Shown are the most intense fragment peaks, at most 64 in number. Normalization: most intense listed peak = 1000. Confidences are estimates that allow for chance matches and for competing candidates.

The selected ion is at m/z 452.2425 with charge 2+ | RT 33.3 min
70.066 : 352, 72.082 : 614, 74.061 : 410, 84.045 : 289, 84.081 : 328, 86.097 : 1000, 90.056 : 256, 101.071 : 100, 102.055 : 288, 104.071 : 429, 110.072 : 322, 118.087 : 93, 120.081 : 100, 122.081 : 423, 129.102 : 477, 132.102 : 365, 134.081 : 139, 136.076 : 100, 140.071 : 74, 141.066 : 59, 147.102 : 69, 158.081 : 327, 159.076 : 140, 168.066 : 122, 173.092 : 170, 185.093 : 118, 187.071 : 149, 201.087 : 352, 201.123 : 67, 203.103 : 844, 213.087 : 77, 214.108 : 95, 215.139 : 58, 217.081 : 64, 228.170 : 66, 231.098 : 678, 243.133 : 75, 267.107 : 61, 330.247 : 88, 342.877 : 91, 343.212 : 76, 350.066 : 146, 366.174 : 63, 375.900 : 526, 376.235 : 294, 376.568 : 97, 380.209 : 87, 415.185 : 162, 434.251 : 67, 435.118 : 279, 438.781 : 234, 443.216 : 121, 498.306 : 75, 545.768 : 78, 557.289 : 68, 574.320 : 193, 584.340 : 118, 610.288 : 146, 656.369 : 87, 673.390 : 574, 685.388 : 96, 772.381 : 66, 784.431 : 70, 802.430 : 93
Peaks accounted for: immonium V at 72.082, a1 at 74.061, immonium E-H2O at 84.045, immonium K-NH3 at 84.081, immonium L/I at 86.097, y1 at 90.056, immonium E at 102.055, y2-H2O at 201.087, a2 at 203.103, b2-H2O at 213.087, b2 at 231.098, y5-NH3 at 557.289, y5 at 574.320, y6 at 673.390, b6 at 685.388, y7 at 802.430
Best candidate: TEVKINEA (near certain)
Mods: none; Elemental formula: C38H66N10O15; Matched intensity: 45%; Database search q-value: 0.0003; Precursor neutral mass: 902.470 Da; Residues the ladder does not order: K4-N6

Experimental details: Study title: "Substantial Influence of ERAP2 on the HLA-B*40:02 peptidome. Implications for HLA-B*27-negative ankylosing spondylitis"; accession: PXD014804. The analysed material came from Homo sapiens. Recorded for this sample: strain: HMy2.C1R transfected with HLA-B*40:02; material: B lymphoblastoid cells; extract: HLA class I-bound peptides (W6/32 immunoaffinity, acid elution). No enzymatic digestion preceded the measurement of these peptides. MS/MS on Q Exactive, fragmentation by HCD.